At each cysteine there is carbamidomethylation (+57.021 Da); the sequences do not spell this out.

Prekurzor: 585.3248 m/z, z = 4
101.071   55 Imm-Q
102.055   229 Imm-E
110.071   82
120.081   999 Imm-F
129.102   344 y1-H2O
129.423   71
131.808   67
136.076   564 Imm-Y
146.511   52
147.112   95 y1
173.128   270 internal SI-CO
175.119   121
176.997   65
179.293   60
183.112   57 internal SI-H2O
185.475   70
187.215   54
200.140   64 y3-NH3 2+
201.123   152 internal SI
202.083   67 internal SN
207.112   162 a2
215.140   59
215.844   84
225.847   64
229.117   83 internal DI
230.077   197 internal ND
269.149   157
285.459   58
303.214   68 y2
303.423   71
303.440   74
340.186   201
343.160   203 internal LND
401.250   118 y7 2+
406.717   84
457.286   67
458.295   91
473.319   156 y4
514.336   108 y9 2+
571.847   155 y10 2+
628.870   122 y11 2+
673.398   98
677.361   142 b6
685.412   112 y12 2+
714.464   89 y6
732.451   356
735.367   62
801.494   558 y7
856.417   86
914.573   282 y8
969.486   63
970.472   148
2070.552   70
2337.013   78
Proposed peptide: FSIKSNYELNDILSQLGIRK (prob. 99%)
Chemical formula: C105H172N28O32
Precursor mass error: +0.4 ppm
Cleavages seen: 11 of 19
Neutral mass: 2337.270 Da

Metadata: Protein digestion was performed with trypsin. The instrument was Q Exactive HF-X.